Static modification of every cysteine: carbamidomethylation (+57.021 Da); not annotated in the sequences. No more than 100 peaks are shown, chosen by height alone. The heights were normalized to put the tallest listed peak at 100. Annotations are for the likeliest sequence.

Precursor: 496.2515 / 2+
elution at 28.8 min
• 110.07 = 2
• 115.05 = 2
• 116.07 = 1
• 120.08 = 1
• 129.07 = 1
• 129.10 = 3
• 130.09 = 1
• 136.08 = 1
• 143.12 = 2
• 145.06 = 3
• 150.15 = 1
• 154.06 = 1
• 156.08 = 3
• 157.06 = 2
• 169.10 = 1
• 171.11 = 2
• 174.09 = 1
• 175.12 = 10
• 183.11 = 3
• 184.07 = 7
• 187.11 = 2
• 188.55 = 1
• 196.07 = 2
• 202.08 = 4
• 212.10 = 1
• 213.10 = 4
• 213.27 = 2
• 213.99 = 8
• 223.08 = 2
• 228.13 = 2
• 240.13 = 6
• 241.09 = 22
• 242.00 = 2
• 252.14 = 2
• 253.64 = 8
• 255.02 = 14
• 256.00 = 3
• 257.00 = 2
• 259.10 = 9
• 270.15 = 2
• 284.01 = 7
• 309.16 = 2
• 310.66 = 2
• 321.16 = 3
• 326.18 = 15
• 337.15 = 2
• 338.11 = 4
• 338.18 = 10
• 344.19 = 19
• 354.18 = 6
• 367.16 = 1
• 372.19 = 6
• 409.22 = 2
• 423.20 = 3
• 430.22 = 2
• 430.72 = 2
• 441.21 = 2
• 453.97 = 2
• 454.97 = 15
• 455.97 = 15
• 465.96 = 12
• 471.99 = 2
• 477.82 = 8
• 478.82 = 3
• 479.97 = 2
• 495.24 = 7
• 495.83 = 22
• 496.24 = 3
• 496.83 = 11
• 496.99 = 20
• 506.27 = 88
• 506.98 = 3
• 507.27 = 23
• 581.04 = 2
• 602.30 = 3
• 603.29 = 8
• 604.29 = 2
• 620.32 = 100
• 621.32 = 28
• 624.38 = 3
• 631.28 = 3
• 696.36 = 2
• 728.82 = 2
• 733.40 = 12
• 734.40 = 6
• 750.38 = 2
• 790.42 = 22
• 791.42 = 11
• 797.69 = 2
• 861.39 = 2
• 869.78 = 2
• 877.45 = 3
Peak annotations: 115.05 b2 | 136.08 imm. Y | 143.12 internal-GI-CO | 145.06 internal-GS | 169.10 internal-PA | 171.11 internal-GI | 174.09 a3 | 175.12 y1 | 184.07 b3-H2O | 202.08 b3 | 212.10 internal-NP | 228.13 internal-IN | 241.09 b4-H2O | 259.10 b4 | 310.66 y5 2+ | 321.16 y2-NH3 | 338.18 y2 | 344.19 a5 | 354.18 b5-H2O | 372.19 b5 | 409.22 y3 | 430.22 y8-H2O 2+ | 430.72 y8-H2O 2+ M+1 | 506.27 y4 | 507.27 y4 M+1 | 603.29 y5-NH3 | 604.29 y5-NH3 M+1 | 620.32 y5 | 621.32 y5 M+1 | 733.40 y6 | 734.40 y6 M+1 | 790.42 y7 | 791.42 y7 M+1 | 877.45 y8
Call: GGSGINPAYR
Probability correct: 99%
Elemental formula: C42H66N14O14
Error: +0.2 ppm
Intensity explained: 62%
Backbone bonds with an ion: 8 of 9
Source protein: Tumor necrosis factor receptor superfamily member 19L (RELT, Q969Z4)
Taxon: Homo sapiens
Precursor neutral mass: 990.488 Da
Residues the ladder does not order: none

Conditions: The sample material stems from Homo sapiens. Fragmentation = HCD.